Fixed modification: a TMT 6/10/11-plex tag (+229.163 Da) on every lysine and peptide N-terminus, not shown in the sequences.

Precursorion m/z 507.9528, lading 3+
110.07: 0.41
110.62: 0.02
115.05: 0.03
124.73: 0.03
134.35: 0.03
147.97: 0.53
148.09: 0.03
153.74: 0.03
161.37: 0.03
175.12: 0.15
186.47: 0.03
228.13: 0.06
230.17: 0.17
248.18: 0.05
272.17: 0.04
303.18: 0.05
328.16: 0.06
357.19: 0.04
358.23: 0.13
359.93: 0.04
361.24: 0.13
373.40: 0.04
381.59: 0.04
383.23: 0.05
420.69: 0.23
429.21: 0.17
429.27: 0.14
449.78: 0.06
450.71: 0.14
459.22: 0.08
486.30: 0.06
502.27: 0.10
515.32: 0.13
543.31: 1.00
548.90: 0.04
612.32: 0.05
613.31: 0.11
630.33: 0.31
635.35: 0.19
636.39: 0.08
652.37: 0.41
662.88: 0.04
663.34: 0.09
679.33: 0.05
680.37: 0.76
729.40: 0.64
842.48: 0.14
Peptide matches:
1. QANHIVQQAQR: 0.99
Chemical formula: C61[13C]4H109N22[15N]O19
Theoretical neutral mass: 1520.8375 Da
Mass error: -0.6 ppm
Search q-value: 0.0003
Precursor neutral mass: 1520.837 Da
Stretches of unproven order: Q8-A9
Assigned peaks:
175.12  y1 +R
303.18  y2 +Q
502.27  y4 +QA
630.33  y5 +Q
729.40  y6 +V
842.48  y7 +I
358.23  b1 +Q
429.27  b2 +A
543.31  b3 +N
680.37  b4 +H
357.19  y3-NH3
613.31  y5-NH3
663.34  b4-NH3
515.32  a3
652.37  a4
228.13  internal VQ
328.16  internal QQA
110.07  imm(H)
230.17  tag ion

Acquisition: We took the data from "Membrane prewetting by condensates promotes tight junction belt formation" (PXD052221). The biological source of the sample is Canis lupus familiaris. Sample details: strain: MDCK-II. The proteins had been digested by trypsin. Instrument: Orbitrap Fusion Lumos.